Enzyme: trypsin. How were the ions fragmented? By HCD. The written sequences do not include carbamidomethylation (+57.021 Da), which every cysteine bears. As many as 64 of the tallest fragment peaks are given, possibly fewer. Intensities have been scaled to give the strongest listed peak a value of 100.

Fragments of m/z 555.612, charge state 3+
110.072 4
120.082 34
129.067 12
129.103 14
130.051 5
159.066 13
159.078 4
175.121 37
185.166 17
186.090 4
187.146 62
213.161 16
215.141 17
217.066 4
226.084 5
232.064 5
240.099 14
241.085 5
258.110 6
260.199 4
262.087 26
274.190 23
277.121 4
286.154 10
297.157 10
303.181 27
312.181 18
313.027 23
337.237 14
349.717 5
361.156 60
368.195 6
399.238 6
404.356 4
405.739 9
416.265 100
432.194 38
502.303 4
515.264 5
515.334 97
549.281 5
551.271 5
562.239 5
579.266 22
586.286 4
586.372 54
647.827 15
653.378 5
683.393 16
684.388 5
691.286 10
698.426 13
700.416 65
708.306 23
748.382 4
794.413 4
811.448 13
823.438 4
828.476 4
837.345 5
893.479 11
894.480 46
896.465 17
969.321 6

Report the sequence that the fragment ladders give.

Neutral mass 1663.814 Da (precursor m/z 555.612, 3+).

y series, read from the C-terminus, starting from water plus a proton (19.018):
y1 175.121: +156.103 = R
y2 303.181: +128.060 = Q
y3 416.265: +113.084 = L/I
y4 515.334: +99.069 = V
y5 586.372: +71.038 = A
y6 700.416: +114.044 = N
y7 828.476: +128.060 = Q
Taking the last y ion from MH+ leaves 836.35 = a gap that this step does not resolve

b ions, from the N-terminus, starting at a proton (1.007):
b2 262.087: +261.080 = a gap that fits C(+57.02) + T, or M(+15.99) + N (order open)
b3 361.156: +99.069 = V
b4 432.194: +71.038 = A
b5 579.266: +147.072 = F
b6 708.306: +129.040 = E
b7 837.345: +129.039 = E

Together the steps give (261.080 Da)VAFEEQNAVLQR, with each open stretch written as its mass. I and L are not distinguished.

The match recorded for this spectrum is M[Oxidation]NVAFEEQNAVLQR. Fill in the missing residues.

M[Oxidation]N weighs 261.078, for the gap of 261.080.
Calculated mass 1663.799 Da; observed 1663.814 Da.

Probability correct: 99%
What each peak is: 120.082: Imm-F, 175.121: y1, 185.166: internal VL-CO, 186.090: internal NA, 213.161: internal VL, 240.099: internal EQ-H2O, 258.110: internal EQ, 262.087: b2, 277.121: internal FE, 286.154: y2-NH3, 297.157: b3-CH4SO, 303.181: y2, 361.156: b3, 368.195: b4-CH4SO, 399.238: y3-NH3, 416.265: y3, 432.194: b4, 515.264: b5-CH4SO, 515.334: y4, 551.271: a5, 562.239: b5-NH3, 579.266: b5, 586.372: y5, 683.393: y6-NH3, 691.286: b6-NH3, 700.416: y6, 708.306: b6, 811.448: y7-NH3, 828.476: y7, 837.345: b7